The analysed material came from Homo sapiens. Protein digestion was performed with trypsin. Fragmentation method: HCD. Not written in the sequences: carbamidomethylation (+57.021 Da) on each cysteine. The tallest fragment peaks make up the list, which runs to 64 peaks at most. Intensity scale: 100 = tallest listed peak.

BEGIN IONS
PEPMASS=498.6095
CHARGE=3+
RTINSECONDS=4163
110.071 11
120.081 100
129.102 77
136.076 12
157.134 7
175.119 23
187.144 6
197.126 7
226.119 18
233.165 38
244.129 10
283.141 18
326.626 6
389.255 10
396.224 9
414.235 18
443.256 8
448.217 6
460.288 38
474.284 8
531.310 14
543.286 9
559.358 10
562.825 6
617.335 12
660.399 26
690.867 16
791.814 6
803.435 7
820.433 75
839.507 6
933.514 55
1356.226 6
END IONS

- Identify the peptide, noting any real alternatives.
  LFGDKLCTVATLR, near certain, 99%

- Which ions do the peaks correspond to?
  F immonium (120.08), y7 (820.43), y8 (933.51), a2 (233.17), y4 (460.29), y6 (660.40), y1 (175.12), internal-GDKL (414.24), y12^2 (690.87), y9^2 (531.31), y11^2 (617.34), internal-DK (244.13), y5 (559.36), y3 (389.26), b5-18 (543.29), y4-17 (443.26), internal-FGDK (448.22)

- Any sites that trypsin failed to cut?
  After K5; 1 in total.

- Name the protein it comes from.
  Albumin (ALB, P02768), residues 93 to 105.

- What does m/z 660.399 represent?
  For m/z 660.399, the assignment is y6: the last 6 residues (TVATLR), charge 1+.

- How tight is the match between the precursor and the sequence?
  Error -0.3 ppm vs. calculated m/z 498.6097.